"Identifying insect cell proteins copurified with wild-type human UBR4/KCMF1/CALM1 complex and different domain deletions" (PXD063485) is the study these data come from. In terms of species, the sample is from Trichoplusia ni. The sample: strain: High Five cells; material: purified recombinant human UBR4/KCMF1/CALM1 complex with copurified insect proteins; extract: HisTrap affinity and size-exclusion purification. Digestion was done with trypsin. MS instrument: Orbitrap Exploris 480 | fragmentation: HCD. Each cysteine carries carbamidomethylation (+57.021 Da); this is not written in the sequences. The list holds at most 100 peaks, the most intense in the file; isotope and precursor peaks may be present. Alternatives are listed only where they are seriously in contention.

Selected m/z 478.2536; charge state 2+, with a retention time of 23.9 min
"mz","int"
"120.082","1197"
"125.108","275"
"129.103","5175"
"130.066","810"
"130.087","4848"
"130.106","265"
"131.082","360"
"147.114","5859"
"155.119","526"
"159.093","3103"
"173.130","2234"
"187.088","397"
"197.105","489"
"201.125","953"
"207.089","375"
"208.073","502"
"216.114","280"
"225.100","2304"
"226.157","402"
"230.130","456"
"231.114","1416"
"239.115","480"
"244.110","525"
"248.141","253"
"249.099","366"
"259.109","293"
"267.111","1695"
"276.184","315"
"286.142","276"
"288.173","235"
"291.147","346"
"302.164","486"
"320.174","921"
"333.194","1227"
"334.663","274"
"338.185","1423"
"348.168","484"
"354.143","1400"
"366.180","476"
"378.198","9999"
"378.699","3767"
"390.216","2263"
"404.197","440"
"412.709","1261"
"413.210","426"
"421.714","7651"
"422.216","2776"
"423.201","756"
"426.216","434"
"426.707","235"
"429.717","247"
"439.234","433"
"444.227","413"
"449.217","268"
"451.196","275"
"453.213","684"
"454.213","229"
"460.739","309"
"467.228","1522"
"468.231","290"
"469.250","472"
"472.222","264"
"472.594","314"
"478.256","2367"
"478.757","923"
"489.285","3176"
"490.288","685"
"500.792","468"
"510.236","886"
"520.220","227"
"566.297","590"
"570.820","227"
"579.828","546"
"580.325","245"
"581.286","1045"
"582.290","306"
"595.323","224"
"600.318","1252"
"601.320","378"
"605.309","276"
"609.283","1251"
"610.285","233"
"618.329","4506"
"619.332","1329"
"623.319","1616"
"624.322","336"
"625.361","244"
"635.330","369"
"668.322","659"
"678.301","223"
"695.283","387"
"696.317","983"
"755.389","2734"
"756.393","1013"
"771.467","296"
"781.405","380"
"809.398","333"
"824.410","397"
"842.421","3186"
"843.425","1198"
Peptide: LSHEVGWK (prob. 99%)
Modified residues: none
Chemical formula: C44H66N12O12
Matched intensity: 83%
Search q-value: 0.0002
From protein: Large ribosomal subunit protein uL13 (LOC113507777, A0A7E5X019)
Neutral mass: 954.493 Da
Residues the ladder does not order: none
Explained peaks:
  147.114 y1+
  333.194 y2+
  390.216 y3+
  489.285 y4+
  618.329 y5+
  755.389 y6+
  378.198 y6++
  842.421 y7+
  421.714 y7++
  201.125 b2+
  338.185 b3+
  467.228 b4+
  566.297 b5+
  623.319 b6+
  809.398 b7+
  129.103 y1-H2O+
  130.087 y1-NH3+
  600.318 y5-H2O+
  824.410 y7-H2O+
  412.709 y7-H2O++
  320.174 b3-H2O+
  449.217 b4-H2O+
  605.309 b6-H2O+
  173.130 a2+
  439.234 a4+
  595.323 a6+
  781.405 a7+
  469.250 precursor-H2O++
  478.256 precursor++
  197.105 internal SH-CO
  207.089 internal SH-H2O
  216.114 internal GW-CO
  225.100 internal SH
  239.115 internal HE-CO
  244.110 internal GW
  249.099 internal HE-H2O
  267.111 internal HE
  286.142 internal EVG
  348.168 internal HEV-H2O
  354.143 internal SHE
  366.180 internal HEV
  423.201 internal HEVG
  453.213 internal SHEV
  472.222 internal EVGW
  159.093 imm W
  130.106 y1-H2O+ M+1
  378.699 y6++ M+1
  413.210 y7-H2O++ M+1
  422.216 y7++ M+1
  454.213 internal SHEV M+1
  468.231 b4+ M+1
  478.757 precursor++ M+1
  490.288 y4+ M+1
  601.320 y5-H2O+ M+1
  619.332 y5+ M+1
  624.322 b6+ M+1
  756.393 y6+ M+1
  843.425 y7+ M+1